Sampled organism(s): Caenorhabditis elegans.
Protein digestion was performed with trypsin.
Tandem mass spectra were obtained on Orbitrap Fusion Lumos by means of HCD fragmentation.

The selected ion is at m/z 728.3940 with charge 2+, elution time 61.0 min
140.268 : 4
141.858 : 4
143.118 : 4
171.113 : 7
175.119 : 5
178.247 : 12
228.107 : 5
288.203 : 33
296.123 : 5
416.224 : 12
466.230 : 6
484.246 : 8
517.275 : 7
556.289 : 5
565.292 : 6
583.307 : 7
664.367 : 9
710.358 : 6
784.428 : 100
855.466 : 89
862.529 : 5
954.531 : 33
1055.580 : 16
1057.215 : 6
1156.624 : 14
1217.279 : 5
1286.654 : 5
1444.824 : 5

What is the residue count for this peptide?
15 residues long.

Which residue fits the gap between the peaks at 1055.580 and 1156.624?
That is a gap of 101.044, so it matches threonine (T) (residue mass 101.048).

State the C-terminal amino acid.
Arginine (R)

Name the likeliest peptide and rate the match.
VAETTVAPVATPSGR
Match confidence: 0.99

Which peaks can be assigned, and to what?
y8	784.428
y9	855.466
y10	954.531
y11	1055.580
y12	1156.624
y4	416.224
b6-H2O	583.307
b2	171.113
y5	517.275
y1	175.119
a2	143.118

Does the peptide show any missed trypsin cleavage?
Count: 0.